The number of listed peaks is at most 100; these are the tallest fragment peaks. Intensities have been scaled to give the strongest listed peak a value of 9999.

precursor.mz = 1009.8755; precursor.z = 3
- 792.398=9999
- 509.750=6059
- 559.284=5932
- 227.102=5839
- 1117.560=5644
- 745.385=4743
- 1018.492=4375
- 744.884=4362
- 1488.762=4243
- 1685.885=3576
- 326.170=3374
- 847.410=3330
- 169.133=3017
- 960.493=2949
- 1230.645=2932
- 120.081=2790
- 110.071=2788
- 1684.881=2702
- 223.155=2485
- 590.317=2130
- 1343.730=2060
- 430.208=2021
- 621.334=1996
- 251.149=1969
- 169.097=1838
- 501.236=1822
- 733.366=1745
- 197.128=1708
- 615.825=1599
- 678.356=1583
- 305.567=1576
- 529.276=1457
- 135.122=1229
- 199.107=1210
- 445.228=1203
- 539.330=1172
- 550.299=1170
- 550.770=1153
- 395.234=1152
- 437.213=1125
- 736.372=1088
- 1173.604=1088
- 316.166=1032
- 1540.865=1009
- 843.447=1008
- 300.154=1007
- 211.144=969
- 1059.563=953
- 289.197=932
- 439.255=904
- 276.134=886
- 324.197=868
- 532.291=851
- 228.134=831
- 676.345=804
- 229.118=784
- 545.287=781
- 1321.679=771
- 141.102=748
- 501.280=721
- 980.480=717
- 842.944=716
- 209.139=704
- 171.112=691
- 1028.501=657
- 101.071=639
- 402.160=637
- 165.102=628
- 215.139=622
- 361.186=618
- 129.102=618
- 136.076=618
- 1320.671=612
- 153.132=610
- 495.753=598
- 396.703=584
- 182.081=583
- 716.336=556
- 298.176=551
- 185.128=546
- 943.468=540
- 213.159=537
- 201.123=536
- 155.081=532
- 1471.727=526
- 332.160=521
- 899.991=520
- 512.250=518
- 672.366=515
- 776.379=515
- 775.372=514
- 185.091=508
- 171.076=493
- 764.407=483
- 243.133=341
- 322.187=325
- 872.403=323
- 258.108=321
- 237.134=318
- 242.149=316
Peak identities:
153.132 y1
324.197 y3
395.234 y4
532.291 y5
676.345 y7
733.366 y8
847.410 y9
960.493 y10
1059.563 y11
1173.604 y12
1320.671 y13
1488.762 y15
744.884 y15²⁺
1684.881 y17
842.944 y17²⁺
251.149 b2
322.187 b3
437.213 b4
550.299 b5
621.334 b6
678.356 b7
792.398 b8
396.703 b8²⁺
445.228 b9²⁺
1018.492 b10
509.750 b10²⁺
1117.560 b11
559.284 b11²⁺
1230.645 b12
615.825 b12²⁺
1343.730 b13
672.366 b13²⁺
135.122 y1-H2O
716.336 y8-NH3
943.468 y10-NH3
1471.727 y15-NH3
736.372 y15-NH3²⁺
775.372 b8-NH3
501.236 b10-NH3²⁺
550.770 b11-NH3²⁺
223.155 a2
764.407 a8
141.102 internal PA-CO
169.097 internal PA
169.133 internal PV-CO
185.128 internal IA
197.128 internal PV
199.107 internal PE-CO
201.123 internal DL-CO
211.144 internal LP
213.159 internal VI
227.102 internal PE
228.134 internal IN
229.118 internal DL
242.149 internal LAG
300.154 internal IAD
316.166 internal PAF
326.170 internal PEV
361.186 internal FNV
430.208 internal PAFN
439.255 internal PEVI
529.276 internal PAFNV
110.071 imm(H)
120.081 imm(F)
745.385 y15²⁺+i
776.379 b8-NH3+i
843.447 y17²⁺+i
1321.679 y13+i
1685.885 y17+i
Peptide: HIADLAGNPEVILPVPAFNVINGGSHAGNK[Label:13C(6)]
ID confidence: firm
Theoretical neutral mass: 3026.6033 Da
Mass error: +0.4 ppm
Share of listed intensity explained: 86%
Residues whose order the peaks leave open: H1-I2, P14-V15, P16-A17, G24-S25, G28-N29

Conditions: Sample species: Mus musculus. Sample conditions: treatment: pulsed SILAC heavy lysine diet. Proteins were cut into peptides with trypsin. How were the ions fragmented? By HCD.